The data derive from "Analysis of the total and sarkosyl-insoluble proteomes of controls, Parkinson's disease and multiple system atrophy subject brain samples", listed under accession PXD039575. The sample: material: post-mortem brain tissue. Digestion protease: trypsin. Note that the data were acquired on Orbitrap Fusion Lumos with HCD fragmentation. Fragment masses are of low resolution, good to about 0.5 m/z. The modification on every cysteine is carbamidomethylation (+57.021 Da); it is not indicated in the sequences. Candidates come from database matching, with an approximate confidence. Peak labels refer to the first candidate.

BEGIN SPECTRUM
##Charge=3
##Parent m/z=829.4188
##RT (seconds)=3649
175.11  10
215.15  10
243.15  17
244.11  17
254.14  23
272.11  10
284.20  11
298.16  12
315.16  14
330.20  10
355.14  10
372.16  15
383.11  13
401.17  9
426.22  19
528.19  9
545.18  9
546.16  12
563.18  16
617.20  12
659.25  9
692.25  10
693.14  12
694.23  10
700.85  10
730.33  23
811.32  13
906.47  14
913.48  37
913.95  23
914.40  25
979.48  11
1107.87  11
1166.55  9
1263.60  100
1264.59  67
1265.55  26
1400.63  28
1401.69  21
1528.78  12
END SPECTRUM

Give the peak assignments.
175.11,y1+ +R
546.16,y4+ +ELE
693.14,y5+ +F
906.47,y7+ +NV
1166.55,y9+ +FL
1263.60,y10+ +P
1400.63,y11+ +H
700.85,y11++
1528.78,y12+ +Q
913.48,y15++ +PTV
979.48,y16++ +M
1107.87,y18++ +EE
272.11,b3+ +GTL
401.17,b4+ +E
528.19,y4-H2O+
254.14,b3-H2O+
383.11,b4-H2O+
730.33,a7+
1264.59,y10+ isotope
1401.69,y11+ isotope

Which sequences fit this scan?
GTLEEMPTVQHPFLNVFELER [99%]

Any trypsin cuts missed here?
Missed cleavages: none.

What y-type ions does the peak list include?
y1, y4, y5, y7, y9, y10, y11, y12, y15, y16 and y18.

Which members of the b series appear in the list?
b3 and b4.